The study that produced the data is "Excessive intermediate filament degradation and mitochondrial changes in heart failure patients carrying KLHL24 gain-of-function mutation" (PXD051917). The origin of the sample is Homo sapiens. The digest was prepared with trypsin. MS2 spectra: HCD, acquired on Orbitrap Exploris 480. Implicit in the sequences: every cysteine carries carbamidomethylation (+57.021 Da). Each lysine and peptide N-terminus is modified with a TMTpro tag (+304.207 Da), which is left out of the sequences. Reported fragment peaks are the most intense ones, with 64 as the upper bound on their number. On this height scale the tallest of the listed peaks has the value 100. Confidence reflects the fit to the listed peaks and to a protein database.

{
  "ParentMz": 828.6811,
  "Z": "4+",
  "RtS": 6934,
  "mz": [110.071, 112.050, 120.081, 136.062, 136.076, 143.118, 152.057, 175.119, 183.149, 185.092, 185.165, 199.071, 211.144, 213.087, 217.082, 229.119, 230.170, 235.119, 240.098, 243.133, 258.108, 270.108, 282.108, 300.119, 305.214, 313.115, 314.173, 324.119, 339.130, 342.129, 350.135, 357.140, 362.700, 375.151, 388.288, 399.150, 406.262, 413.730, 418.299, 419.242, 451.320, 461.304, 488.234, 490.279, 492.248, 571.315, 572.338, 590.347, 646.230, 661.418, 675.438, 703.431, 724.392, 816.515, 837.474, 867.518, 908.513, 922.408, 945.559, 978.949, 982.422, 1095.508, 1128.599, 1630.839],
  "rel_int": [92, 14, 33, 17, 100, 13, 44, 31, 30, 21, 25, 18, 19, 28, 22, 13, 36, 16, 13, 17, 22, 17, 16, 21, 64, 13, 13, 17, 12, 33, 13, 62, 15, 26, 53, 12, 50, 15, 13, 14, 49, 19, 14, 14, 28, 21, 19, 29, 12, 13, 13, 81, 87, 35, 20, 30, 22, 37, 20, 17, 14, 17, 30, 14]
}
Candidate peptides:
* TPSLLEQEVKPSTELEYLGPDEND (confidence 90%)
PTMs: only the fixed ones
Error: -0.0 ppm
Explained intensity: 31%
Bonds covered: 7 of 23
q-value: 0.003
Protein: Solute carrier family 2, facilitated glucose transporter member 4 (SLC2A4, P14672)
Residues: 486-509
Taxon: Homo sapiens
Precursor neutral mass: 3310.695 Da
Order taken from the database: P2-S3, Q7-K10, P11-L18, G19-D24
Assigned peaks: y6 at 646.230, b1 +T at 406.262, b3 +PS at 590.347, b4 +L at 703.431, b5 +L at 816.515, b6 +E at 945.559, b10^2 at 867.518, b3-H2O at 572.338, a4 at 675.438, internal GPD at 270.108, internal PDE-H2O at 324.119, internal PDE at 342.129, internal GPDE at 399.150, internal EVK at 661.418, imm Y at 136.076, intact tag at 305.214